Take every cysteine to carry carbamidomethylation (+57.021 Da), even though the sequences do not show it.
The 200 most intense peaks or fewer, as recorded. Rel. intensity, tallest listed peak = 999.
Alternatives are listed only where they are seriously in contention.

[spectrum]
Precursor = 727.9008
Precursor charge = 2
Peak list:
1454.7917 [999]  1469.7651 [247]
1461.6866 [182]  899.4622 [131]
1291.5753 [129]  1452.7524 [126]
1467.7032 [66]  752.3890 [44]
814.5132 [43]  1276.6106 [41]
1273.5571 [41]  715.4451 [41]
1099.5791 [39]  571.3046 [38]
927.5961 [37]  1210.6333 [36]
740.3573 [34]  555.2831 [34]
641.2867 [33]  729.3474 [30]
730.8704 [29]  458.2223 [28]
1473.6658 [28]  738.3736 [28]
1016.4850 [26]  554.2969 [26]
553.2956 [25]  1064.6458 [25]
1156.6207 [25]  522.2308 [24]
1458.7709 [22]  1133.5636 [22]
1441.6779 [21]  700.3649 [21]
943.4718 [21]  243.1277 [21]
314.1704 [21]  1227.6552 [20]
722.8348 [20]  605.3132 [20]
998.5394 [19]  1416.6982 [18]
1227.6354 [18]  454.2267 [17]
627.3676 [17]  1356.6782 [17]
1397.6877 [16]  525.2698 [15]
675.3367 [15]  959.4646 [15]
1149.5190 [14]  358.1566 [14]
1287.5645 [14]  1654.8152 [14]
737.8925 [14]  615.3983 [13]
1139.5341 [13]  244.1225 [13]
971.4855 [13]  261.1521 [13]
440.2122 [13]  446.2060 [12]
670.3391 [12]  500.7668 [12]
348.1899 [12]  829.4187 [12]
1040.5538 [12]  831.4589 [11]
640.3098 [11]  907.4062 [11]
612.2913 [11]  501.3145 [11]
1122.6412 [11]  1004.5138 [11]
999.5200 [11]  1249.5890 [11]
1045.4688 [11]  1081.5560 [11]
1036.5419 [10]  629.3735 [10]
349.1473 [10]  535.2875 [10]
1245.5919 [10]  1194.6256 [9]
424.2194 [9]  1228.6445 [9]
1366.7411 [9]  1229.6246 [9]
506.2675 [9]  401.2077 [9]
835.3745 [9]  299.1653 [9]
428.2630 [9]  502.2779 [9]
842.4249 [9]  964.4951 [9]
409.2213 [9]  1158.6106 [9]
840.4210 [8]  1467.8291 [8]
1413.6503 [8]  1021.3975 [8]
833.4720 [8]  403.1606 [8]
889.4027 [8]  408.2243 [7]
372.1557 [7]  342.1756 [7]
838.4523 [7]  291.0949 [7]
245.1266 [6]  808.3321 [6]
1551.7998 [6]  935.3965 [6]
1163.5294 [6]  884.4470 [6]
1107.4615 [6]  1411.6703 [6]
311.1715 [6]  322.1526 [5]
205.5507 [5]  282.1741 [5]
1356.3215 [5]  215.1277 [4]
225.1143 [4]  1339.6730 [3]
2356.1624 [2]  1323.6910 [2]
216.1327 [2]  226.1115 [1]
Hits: {"SDSTHLVTLGGVLR": 0.90}
Modifications: none
Share of listed intensity explained: 33%
Source protein: Kelch-like protein 9 (Klhl9, Q6ZPT1)
Annotation: 501.3145 is y5 | 641.2867 is b6 | 715.4451 is y7 | 740.3573 is b7 | 814.5132 is y8 | 927.5961 is y9 | 1064.6458 is y10 | 1454.7917 is p

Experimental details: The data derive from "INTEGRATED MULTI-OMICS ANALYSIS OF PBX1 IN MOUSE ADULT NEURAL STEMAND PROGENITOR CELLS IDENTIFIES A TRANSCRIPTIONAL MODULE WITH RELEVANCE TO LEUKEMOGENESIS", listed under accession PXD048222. Organism: Mus musculus. The proteins were cleaved with trypsin. MS/MS acquired on timsTOF Pro 2. Where isotope peaks gave a fragment's charge, it was converted to its singly charged m/z.